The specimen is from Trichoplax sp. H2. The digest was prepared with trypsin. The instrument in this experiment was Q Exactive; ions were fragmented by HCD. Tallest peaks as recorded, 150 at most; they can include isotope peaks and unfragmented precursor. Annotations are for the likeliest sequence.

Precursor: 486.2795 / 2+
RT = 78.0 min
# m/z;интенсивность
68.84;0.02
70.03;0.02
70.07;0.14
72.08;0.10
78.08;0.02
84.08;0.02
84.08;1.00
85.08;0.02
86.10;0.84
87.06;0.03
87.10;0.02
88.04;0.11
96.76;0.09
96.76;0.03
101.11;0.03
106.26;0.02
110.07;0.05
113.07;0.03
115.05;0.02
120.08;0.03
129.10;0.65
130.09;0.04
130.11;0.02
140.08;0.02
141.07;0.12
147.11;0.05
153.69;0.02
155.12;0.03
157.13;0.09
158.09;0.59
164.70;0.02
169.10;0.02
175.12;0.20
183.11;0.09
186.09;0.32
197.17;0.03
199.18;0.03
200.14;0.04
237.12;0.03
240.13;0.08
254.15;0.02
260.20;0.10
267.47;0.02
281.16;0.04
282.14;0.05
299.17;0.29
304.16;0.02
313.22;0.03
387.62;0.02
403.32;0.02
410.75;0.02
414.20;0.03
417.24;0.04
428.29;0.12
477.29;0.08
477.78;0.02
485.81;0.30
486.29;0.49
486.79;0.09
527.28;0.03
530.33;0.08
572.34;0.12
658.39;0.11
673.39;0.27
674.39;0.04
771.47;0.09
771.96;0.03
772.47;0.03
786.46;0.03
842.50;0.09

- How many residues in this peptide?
  10 amino acid residues.

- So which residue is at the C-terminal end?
  That is lysine (K).

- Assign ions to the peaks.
  147.11,y1 +K
260.20,y2 +I
428.29,y4 +PA
572.34,y6 +GS
673.39,y7 +T
786.46,y8 +I
186.09,b2 +NA
299.17,b3 +I
129.10,y1-H2O
130.09,y1-NH3
281.16,b3-H2O
282.14,b3-NH3
87.06,a1
158.09,a2
169.10,internal PA
70.07,P immonium
84.08,K-NH3 immonium
86.10,L/I immonium
101.11,K immonium
85.08,K-NH3 immonium M+1
87.10,L/I immonium M+1
130.11,y1-H2O M+1
674.39,y7 M+1

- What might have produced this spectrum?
  NAITGSPAIK
Posterior probability: 99%
Another precursor seems to contribute: KAIQILER (2+), giving y1 175.12, b2 200.14, y2 304.16, b3 313.22, y3 417.24, y4 530.33, y5 658.39, y6 771.47, y7 842.50